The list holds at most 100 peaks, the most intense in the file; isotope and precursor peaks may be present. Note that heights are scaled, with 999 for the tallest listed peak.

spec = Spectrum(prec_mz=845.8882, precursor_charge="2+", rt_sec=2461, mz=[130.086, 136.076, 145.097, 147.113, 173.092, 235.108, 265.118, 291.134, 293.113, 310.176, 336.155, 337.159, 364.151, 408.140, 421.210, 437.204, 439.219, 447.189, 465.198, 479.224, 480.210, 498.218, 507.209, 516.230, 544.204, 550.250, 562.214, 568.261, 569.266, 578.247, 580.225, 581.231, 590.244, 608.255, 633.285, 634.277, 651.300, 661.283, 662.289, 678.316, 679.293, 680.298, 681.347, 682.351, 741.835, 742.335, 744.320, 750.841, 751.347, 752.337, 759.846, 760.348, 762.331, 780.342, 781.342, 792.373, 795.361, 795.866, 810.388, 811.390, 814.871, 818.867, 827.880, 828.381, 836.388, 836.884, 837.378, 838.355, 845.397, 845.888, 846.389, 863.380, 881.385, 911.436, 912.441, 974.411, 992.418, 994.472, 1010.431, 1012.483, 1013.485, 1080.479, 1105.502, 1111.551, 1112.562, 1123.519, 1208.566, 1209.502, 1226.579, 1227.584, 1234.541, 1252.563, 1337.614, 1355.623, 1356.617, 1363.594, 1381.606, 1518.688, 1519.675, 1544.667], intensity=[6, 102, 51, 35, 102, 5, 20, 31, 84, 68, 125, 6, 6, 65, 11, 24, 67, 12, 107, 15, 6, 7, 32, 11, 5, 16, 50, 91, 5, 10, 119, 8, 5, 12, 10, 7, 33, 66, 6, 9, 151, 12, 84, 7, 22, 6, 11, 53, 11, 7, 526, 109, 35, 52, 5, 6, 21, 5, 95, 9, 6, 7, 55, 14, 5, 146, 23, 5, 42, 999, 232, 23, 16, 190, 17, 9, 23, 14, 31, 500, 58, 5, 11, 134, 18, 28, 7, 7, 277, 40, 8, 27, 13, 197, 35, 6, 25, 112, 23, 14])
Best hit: TAYEDVTTELEEYK
Posterior probability: 99%
Also possible: none
Elemental formula: C74H111N15O30 | Calculated mass: 1689.7621 Da | Mass error: -0.2 ppm | Order not fixed by the main ion series: none
Matched peaks:
* 147.11 = y1
* 310.18 = y2
* 439.22 = y3
* 568.26 = y4
* 681.35 = y5
* 810.39 = y6
* 911.44 = y7
* 1012.48 = y8
* 1111.55 = y9
* 1226.58 = y10
* 1355.62 = y11
* 678.32 = y11(2+)
* 1518.69 = y12
* 759.85 = y12(2+)
* 795.36 = y13(2+)
* 173.09 = b2
* 336.16 = b3
* 465.20 = b4
* 580.23 = b5
* 679.29 = b6
* 780.34 = b7
* 881.39 = b8
* 1010.43 = b9
* 1123.52 = b10
* 1252.56 = b11
* 1381.61 = b12
* 1544.67 = b13
* 130.09 = y1-17
* 421.21 = y3-18
* 550.25 = y4-18
* 792.37 = y6-18
* 994.47 = y8-18
* 1208.57 = y10-18
* 1337.61 = y11-18
* 750.84 = y12-18(2+)
* 447.19 = b4-18
* 562.21 = b5-18
* 661.28 = b6-18
* 762.33 = b7-18
* 863.38 = b8-18
* 992.42 = b9-18
* 1105.50 = b10-18
* 1234.54 = b11-18
* 1363.59 = b12-18
* 145.10 = a2
* 437.20 = a4
* 651.30 = a6
* 836.88 = precursor-18(2+)
* 845.89 = precursor(2+)
* 235.11 = internal AY
* 265.12 = internal YE-28
* 293.11 = internal YE
* 364.15 = internal AYE
* 408.14 = internal YED
* 507.21 = internal YEDV
* 136.08 = Y immonium
* 337.16 = b3 M+1
* 569.27 = y4 M+1
* 581.23 = b5 M+1
* 662.29 = b6-18 M+1
* 680.30 = b6 M+1
* 682.35 = y5 M+1
* 751.35 = y12-18(2+) M+1
* 760.35 = y12(2+) M+1
* 781.34 = b7 M+1
* 795.87 = y13(2+) M+1
* 811.39 = y6 M+1
* 837.38 = precursor-18(2+) M+1
* 846.39 = precursor(2+) M+1
* 912.44 = y7 M+1
* 1013.49 = y8 M+1
* 1112.56 = y9 M+1
* 1227.58 = y10 M+1
* 1356.62 = y11 M+1

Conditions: These are HCD spectra. Source: synthetic peptides.